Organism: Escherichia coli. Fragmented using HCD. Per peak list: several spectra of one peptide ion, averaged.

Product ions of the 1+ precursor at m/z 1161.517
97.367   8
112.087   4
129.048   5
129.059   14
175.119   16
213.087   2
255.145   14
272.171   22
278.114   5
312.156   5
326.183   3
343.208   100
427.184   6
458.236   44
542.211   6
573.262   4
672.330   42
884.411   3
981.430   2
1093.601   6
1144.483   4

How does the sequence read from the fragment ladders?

The neutral mass calculated from the precursor m/z 1161.517 and charge 1+ is 1160.510 Da.

y ladder as read from the C-terminus, with water plus a proton (19.018) as the base:
y1 175.119: +156.101 = R
y2 272.171: +97.052 = P
y3 343.208: +71.037 = A
y4 458.236: +115.028 = D
y5 573.262: +115.026 = D
y6 672.330: +99.068 = V
y8 884.411: +212.081 = a gap that fits D + P (order open)
Delta (MH+ - last y): 277.11 = a gap that fits N + Y (order open)

That gives <gap 277.11><gap 212.081>VDDAPR; these steps do not settle the rest.

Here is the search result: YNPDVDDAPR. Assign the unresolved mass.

277.11 = YN (calculated 277.106)
212.081 = PD (calculated 212.080)
Peptide mass: 1160.510 Da (calculated).

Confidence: near certain
What each peak is: y1 = 175.119, y2 = 272.171, y3 = 343.208, y4 = 458.236, y5 = 573.262, y6 = 672.330, y8 = 884.411, b2 = 278.114, y9-NH3 = 981.430, precursor-NH3 = 1144.483, internal PD = 213.087, internal PDV = 312.156, internal PDVD = 427.184, internal PDVDD = 542.211, immonium R-NH3 = 112.087